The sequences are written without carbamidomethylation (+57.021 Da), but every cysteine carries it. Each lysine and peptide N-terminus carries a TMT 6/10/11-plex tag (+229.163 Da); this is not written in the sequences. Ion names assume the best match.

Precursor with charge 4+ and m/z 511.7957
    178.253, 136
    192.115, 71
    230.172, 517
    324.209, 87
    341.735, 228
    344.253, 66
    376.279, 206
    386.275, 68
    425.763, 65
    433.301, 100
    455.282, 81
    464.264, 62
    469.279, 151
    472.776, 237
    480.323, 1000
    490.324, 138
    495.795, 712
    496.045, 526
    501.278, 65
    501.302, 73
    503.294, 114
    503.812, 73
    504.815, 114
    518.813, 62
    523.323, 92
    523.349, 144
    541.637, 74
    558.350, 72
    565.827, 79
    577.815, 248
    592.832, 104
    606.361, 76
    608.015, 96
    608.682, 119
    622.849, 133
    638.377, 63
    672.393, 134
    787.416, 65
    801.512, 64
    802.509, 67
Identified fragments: {"y1 +K": 376.279, "y3^2+ +RD": 324.209, "y6^2+ +PAE": 472.776, "y8^2+ +SV": 565.827, "y9^2+ +N": 622.849, "b1 +R": 386.275, "b7^2+": 501.278, "y6-17^2+": 464.264, "b3-17": 523.323, "precursor-64^4+": 495.795, "tag ion": 230.172, "precursor-64^4+ iso1": 496.045}
Proposed sequence: RPGM(ox)INSVPAERDK
Est. probability: 0.99
Competing matches: none
Chemical formula: C81[13C]8H152N24[15N]2O26S
Monoisotopic mass: 2043.1301 Da
Bond coverage: 7 of 13
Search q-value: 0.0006
Protein's organism: Desulfitobacterium hafniense
Observed mass: 2043.154 Da
Stretches of unproven order: P2-I5, P9-E11, R12-D13

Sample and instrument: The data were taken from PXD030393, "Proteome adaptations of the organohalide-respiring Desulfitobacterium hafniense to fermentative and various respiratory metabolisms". Taxonomy: Desulfitobacterium hafniense DCB-2. Sample details: strain: DCB-2; material: cells; extract: OFF-Gel peptide fraction; fraction: 12. Digestion was done with trypsin. How were the spectra acquired? On Orbitrap Fusion Lumos, using HCD.